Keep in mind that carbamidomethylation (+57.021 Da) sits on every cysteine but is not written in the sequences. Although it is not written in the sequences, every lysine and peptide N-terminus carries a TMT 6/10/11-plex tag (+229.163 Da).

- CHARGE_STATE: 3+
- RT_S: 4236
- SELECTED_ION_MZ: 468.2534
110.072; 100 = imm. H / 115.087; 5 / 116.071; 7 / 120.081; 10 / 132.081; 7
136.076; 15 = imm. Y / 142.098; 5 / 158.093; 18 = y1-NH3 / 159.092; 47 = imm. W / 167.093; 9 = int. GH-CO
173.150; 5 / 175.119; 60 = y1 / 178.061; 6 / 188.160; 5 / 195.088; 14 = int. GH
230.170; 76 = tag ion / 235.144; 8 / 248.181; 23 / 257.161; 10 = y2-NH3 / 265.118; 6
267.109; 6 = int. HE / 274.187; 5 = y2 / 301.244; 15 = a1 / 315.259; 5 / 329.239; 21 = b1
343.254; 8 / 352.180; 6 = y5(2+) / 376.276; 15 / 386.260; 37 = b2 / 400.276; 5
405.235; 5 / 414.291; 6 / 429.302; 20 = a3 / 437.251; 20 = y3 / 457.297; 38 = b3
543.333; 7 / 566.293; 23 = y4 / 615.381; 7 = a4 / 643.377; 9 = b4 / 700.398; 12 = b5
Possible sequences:
- VGAWGHEYVR 0.99
Modifications: only the fixed ones | Calculated monoisotopic mass: 1401.7356 Da | Explained intensity: 80% | Neutral mass: 1401.738 Da | Order not fixed by the main ion series: none

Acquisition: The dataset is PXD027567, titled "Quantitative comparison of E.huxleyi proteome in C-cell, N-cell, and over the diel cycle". Organism(s): Emiliania huxleyi. The proteins had been digested by trypsin. Fragment spectra were generated by HCD and measured on Q Exactive HF.